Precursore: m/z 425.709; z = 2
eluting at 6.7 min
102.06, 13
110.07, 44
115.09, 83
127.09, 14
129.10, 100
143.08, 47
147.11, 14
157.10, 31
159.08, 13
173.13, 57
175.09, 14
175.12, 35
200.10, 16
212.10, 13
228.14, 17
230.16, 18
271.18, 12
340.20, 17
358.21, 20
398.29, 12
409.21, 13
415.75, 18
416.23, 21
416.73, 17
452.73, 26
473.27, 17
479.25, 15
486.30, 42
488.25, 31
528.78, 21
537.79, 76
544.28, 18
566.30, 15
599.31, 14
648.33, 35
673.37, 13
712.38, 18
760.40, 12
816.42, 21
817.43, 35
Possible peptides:
- AMSKEER | 90%
Elemental formula: C33H59N11O13S
Share of listed intensity explained: 11%
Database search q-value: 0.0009
Protein match: Glyceraldehyde-3-phosphate dehydrogenase (Amuc_1417, B2UKW7)
Taxon: Akkermansia muciniphila
Measured neutral mass: 849.403 Da
Stretches of unproven order: A1-M2, S3-E6
Fragment assignments:
  102.06 E immonium
  175.09 a2+
  175.12 y1+
  544.28 y4-NH3+
  648.33 y5+

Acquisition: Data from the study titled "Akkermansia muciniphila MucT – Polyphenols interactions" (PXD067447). The biological material was derived from Akkermansia muciniphila ATCC BAA-835. Conditions of this sample: strain: MucT (ATCC BAA-835); material: cells; medium: basal medium; treatment: vehicle control; time: 12 h. enzyme=trypsin. Tandem mass spectra were obtained on Orbitrap Exploris 480 by means of HCD fragmentation.